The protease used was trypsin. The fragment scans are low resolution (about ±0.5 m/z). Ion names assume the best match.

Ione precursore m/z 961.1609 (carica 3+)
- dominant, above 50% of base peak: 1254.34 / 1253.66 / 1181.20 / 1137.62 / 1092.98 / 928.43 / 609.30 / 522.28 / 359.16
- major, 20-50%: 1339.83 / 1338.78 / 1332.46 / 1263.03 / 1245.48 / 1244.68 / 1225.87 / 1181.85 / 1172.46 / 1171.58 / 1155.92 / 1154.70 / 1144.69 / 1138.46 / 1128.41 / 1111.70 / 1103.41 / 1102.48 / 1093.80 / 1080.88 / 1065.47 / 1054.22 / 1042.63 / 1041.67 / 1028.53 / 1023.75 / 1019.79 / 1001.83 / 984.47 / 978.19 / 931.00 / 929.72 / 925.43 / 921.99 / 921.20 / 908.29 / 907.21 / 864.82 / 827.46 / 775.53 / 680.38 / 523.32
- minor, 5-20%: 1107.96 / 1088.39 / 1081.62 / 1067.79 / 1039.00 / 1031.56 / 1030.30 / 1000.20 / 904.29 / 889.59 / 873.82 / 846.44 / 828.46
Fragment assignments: y3 359.16, y4 522.28, y4 isotope 523.32, y5 609.30, y6 680.38, y7 827.46, y7 isotope 828.46, y15++ or b17++ 864.82, y16++ or b18++ 921.20, y8 928.43, b10 984.47, b20++ 1028.53, y10 1154.70, b23-H2O++ 1171.58, b14 1338.78, b14 isotope 1339.83
Putative IDs: {"GPPSSTVTQEGLAILM[Oxidation]EIITFASYPSR": "90%"}
Formula: C128H205N31O42S | Monoisotopic mass: 2880.4579 Da | Precursor mass error: +1.0 ppm | Bonds covered: 9 of 26 | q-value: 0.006 | Neutral mass: 2880.461 Da | Order taken from the database: G1-E10, G11-I14, L15-E17, P25-R27